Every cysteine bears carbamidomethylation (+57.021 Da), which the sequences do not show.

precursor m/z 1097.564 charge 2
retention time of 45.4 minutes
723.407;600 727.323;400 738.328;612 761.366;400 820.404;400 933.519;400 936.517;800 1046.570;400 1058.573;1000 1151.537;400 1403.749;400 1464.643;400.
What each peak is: 761.366 [y7] | 1058.573 [y10 +AIL] | 738.328 [b8]
Putative peptide: (pyro)-QPGSTVNAGDILAILSLDDPSK, toss-up
Observed mass: 2193.113 Da

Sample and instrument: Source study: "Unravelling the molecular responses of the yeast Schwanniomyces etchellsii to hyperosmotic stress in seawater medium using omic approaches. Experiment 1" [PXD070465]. Experimental condition: organism: Schwanniomyces etchellsii; strain: CECT 11406; material: yeast cells. The proteins underwent trypsin digestion. Which instrument? TripleTOF 6600+.